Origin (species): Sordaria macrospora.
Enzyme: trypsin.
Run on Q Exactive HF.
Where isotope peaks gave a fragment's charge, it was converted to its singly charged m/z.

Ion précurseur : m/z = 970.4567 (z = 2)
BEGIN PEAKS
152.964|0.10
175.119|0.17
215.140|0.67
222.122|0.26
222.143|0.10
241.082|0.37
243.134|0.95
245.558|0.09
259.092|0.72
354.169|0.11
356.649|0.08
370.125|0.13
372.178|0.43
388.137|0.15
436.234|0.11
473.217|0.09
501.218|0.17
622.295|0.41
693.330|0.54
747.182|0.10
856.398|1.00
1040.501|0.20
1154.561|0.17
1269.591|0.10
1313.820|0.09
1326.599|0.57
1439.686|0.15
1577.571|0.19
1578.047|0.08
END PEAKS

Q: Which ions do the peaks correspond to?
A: {"175.12": "y1", "215.14": "a2", "241.08": "internal-EE-H2O", "243.13": "b2", "259.09": "internal-EE", "354.17": "b3-H2O", "370.13": "internal-EEE-H2O", "372.18": "b3", "388.14": "internal-EEE", "436.23": "y3", "501.22": "b4", "622.30": "y5", "693.33": "y6", "856.40": "y7", "1040.50": "y9", "1154.56": "y10", "1269.59": "y11", "1326.60": "y12", "1439.69": "y13"}

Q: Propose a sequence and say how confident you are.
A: IEEELGDNAIYAGENFR
Certainty: near certain

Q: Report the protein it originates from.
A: Enolase (SMACR_00379, A0A8S8ZQ61), residues 417 to 433.

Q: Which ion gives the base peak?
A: mz=856.398; ion=y7; description=the last 7 residues (YAGENFR), charge 1+